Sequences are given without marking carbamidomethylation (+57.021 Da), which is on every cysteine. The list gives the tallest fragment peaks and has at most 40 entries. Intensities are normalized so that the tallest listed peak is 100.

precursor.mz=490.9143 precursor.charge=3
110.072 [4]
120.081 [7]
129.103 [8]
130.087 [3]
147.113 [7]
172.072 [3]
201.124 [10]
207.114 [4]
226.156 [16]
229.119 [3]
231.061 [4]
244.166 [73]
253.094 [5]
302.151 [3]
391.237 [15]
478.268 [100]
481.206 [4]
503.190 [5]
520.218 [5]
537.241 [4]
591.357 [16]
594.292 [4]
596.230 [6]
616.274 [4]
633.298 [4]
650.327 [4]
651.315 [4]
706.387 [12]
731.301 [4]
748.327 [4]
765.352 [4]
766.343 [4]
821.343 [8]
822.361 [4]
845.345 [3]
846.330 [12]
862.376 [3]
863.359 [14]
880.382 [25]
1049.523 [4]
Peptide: NGIHDLDN[Deamidated]ISFPK
P(correct): 99%
Alternative assignments: none
Calculated monoisotopic mass: 1469.7151 Da; Error: +4.1 ppm; Matched intensity: 85%; Bonds covered: 10 of 12; From protein: Proteasome subunit beta type-2 (PSMB2, P49721); Neutral mass: 1469.721 Da; Stretches of unproven order: N1-G2, I3-H4
Interpreted peaks:
478.268	y4
244.166	y2
880.382	b8
591.357	y5
226.156	y2-H2O
391.237	y3
863.359	b8-NH3
706.387	y6
201.124	int. IS
129.103	y1-H2O
120.081	Imm-F
147.113	y1
520.218	b5-NH3
253.094	int. HD
110.072	Imm-H
633.298	b6-NH3
748.327	b7-NH3
481.206	int. HDLD
231.061	int. DN[Deamidated]
537.241	b5
1049.523	y9
650.327	b6
765.352	b7
130.087	y1-NH3
229.119	int. DL
172.072	b2
862.376	b8-H2O

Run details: This one is from Homo sapiens. Proteins were subjected to digestion with trypsin. Spectra were acquired by HCD fragmentation.